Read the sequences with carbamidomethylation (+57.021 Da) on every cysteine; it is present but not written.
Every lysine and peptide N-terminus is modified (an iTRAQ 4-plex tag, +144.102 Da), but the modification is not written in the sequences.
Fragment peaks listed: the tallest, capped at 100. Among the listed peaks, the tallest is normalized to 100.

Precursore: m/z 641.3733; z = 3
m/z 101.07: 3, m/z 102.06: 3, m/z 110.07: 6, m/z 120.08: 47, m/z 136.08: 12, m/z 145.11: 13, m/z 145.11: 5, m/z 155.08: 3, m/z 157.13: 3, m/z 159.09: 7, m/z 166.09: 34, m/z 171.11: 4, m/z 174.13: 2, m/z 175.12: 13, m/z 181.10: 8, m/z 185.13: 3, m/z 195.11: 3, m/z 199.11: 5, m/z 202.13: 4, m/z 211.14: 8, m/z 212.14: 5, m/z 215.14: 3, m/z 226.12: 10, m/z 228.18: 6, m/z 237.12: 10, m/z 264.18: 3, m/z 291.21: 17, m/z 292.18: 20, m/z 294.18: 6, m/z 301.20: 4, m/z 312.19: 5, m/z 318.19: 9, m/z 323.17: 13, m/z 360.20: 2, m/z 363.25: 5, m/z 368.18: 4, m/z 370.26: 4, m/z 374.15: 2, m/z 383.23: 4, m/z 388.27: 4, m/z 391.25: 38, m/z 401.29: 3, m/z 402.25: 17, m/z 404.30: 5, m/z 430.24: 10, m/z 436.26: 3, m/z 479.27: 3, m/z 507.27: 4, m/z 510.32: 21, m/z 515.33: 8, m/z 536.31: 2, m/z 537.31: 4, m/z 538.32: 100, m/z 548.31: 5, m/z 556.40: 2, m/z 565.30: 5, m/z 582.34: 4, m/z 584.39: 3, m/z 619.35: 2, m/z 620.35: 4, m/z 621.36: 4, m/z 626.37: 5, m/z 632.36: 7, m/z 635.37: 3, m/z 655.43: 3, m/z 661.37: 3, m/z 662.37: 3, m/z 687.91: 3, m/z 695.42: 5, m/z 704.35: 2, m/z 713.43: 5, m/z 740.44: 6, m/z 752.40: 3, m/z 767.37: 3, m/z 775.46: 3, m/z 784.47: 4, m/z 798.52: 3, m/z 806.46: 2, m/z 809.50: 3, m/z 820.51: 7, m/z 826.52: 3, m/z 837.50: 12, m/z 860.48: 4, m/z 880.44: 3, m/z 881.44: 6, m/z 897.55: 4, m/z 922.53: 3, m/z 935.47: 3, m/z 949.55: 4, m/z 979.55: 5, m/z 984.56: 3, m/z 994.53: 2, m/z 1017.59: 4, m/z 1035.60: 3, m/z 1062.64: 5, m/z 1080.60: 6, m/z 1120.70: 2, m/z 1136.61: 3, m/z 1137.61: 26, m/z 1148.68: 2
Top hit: FVFPPQLEKPTLAF
P(correct): 0.99
PTMs: only the fixed ones
Formula: C90[13C]6H144N18[15N]2O21
Precursor mass error: +1.2 ppm
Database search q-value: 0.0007
Protein match: Flavin-containing monooxygenase (Gm4846, B2RWH8)
Protein's organism: Mus musculus
Neutral mass: 1921.098 Da
Termini: one end was not made by the enzyme
Peak identities:
101.07  Q immonium
102.06  E immonium
120.08  F immonium
145.11  intact tag
157.13  int(LA-CO)
166.09  y1
171.11  int(PT-CO)
181.10  int(PT-H2O)
185.13  int(LA)
195.11  int(PP)
199.11  int(PT)
215.14  int(TL)
226.12  int(PQ)
237.12  y2
264.18  a1
292.18  b1
294.18  int(PTL-H2O)
312.19  int(PTL)
323.17  int(PPQ)
363.25  a2
370.26  int(KP)
383.23  int(PTLA)
391.25  b2
402.25  y6-NH3^2
436.26  int(PPQL)
510.32  a3
515.33  int(LEK)
538.32  b3
548.31  y5
565.30  int(PPQLE)
584.39  int(KPTL)
635.37  b4
687.91  b9^2
740.44  int(PQLEK)
820.51  y6
837.50  int(PPQLEK)
860.48  b6
949.55  y7
1062.64  y8

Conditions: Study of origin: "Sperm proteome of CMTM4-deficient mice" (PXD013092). The sample derives from Mus musculus. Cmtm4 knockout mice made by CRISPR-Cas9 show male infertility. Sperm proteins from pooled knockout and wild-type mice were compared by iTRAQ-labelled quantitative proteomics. Recorded for this sample: material: sperm; itraq mix: Cmtm4 knockout and wild type. The digest was prepared with trypsin. Data were collected on Q Exactive.